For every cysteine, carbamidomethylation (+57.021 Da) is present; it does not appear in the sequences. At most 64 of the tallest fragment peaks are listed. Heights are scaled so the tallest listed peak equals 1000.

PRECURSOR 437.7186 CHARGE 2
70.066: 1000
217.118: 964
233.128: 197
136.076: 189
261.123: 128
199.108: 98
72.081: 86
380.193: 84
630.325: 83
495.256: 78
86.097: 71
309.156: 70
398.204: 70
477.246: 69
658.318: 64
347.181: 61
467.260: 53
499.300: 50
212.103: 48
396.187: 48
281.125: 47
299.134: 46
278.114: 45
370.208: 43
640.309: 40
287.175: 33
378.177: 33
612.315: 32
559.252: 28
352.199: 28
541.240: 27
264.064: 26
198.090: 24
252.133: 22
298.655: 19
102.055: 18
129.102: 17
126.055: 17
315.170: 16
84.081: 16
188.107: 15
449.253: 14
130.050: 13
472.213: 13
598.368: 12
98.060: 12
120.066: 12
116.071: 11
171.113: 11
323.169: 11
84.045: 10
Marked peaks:
m/z 120.066: y1 +T
m/z 217.118: y2 +P
m/z 261.123: b2 +YP
m/z 472.213: b5 +PGG
m/z 559.252: b6 +S
m/z 658.318: b7 +V
m/z 102.055: y1-H2O
m/z 199.108: y2-H2O
m/z 541.240: b6-H2O
m/z 640.309: b7-H2O
m/z 233.128: a2
m/z 630.325: a7
m/z 212.103: internal-PGG
m/z 252.133: internal-PPG
m/z 299.134: internal-PGGS
m/z 309.156: internal-PPGG
m/z 396.187: internal-PPGGS
m/z 398.204: internal-PGGSV
m/z 495.256: internal-PPGGSV
m/z 70.066: imm(P)
m/z 72.081: imm(V)
m/z 136.076: imm(Y)
Proposed peptide: YPPGGSVPT (prob. 98%)
Modifications: none
Molecular formula: C40H59N9O13
Calculated mass: 873.4232 Da
Precursor mass error: -0.7 ppm
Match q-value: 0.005
Organism: Mus musculus
Termini: one end was not made by the enzyme
Order not shown by the fragments: Y1-P2, P3-G5

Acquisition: Species of origin: Mus musculus. Conditions of this sample: strain: C57BL/6N; material: colonic mucus, MUC2 gel band; genotype: wild type. For digestion, trypsin was used. The measurements used Q Exactive HF as the mass spectrometer and HCD for fragmentation.